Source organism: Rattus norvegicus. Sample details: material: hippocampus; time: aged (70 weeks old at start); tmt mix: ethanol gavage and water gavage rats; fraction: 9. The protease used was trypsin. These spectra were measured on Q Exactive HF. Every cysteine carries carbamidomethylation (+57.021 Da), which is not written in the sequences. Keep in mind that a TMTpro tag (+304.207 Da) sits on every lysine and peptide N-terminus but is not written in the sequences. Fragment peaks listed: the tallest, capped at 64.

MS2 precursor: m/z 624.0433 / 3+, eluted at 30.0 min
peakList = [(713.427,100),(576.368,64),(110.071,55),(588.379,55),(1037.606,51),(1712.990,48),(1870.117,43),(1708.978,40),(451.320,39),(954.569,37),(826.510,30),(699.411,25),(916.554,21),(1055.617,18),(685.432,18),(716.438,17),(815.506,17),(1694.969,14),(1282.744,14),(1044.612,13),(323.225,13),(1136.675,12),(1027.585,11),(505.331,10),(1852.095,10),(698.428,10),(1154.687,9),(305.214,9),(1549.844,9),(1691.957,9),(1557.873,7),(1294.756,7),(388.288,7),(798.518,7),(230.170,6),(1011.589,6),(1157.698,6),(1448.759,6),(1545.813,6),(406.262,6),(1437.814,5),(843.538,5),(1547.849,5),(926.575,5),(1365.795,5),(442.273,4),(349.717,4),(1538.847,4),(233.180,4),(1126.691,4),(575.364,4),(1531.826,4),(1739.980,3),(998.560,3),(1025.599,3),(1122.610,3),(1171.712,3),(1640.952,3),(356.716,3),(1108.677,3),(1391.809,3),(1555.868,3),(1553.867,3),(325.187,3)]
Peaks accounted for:
451.320: y1 +K
588.379: y2 +H
716.438: y3 +Q
815.506: y4 +V
916.554: y5 +T
1044.612: y6 +Q
1157.698: y7 +I
1294.756: y8 +H
1365.795: y9 +A
406.262: b1 +T
505.331: b2 +V
576.368: b3 +A
713.427: b4 +H
826.510: b5 +I
954.569: b6 +Q
1055.617: b7 +T
1154.687: b8 +V
1282.744: b9 +Q
698.428: y3-18
699.411: y3-17
1027.585: y6-17
1037.606: b7-18
1136.675: b8-18
685.432: a4
798.518: a5
926.575: a6
1126.691: a8
1870.117: prec
110.071: imm. H
305.214: cleaved tag
Best match: TVAHIQTVQHK
ID confidence: 0.99
Lower-ranked matches: n/a
Modified residues: only the fixed ones | Calculated mass: 1869.1082 Da | Mass error: -0.0 ppm | Species: Rattus norvegicus | Order not fixed by the main ion series: none